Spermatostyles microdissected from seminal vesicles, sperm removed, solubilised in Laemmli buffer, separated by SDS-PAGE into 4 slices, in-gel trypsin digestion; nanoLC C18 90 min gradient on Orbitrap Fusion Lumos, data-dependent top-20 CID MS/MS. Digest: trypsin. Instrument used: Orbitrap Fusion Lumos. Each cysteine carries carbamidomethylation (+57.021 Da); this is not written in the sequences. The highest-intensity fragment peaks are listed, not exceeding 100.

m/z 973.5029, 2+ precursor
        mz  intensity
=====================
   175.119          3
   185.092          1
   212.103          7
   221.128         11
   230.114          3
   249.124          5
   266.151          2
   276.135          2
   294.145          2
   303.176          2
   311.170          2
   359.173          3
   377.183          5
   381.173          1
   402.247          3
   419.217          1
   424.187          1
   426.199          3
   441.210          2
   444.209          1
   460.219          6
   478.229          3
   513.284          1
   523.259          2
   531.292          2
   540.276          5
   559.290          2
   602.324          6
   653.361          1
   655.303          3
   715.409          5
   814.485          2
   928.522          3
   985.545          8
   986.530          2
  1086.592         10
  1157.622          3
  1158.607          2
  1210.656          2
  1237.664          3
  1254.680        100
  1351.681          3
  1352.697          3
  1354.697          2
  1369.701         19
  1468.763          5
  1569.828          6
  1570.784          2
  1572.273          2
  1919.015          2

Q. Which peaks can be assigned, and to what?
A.
* 175.119 = y1 +R
* 303.176 = y2 +Q
* 402.247 = y3 +V
* 531.292 = y4 +E
* 602.324 = y5 +A
* 715.409 = y6 +I
* 814.485 = y7 +V
* 928.522 = y8 +N
* 985.545 = y9 +G
* 1086.592 = y10 +T
* 1157.622 = y11 +A
* 1254.680 = y12 +P
* 1369.701 = y13 +D
* 1468.763 = y14 +V
* 1569.828 = y15 +T
* 249.124 = b2 +TF
* 377.183 = b3 +Q
* 478.229 = b4 +T
* 513.284 = y4-H2O
* 1237.664 = y12-NH3
* 1351.681 = y13-H2O
* 1352.697 = y13-NH3
* 359.173 = b3-H2O
* 460.219 = b4-H2O
* 559.290 = b5-H2O
* 221.128 = a2
* 212.103 = internal QT-H2O
* 230.114 = internal QT
* 276.135 = internal FQ
* 441.210 = internal PATGN
* 444.209 = internal QTVD
* 540.276 = internal PATGNV

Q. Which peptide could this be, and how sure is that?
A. {"TFQTVDPATGNVIAEVQR": "99%"}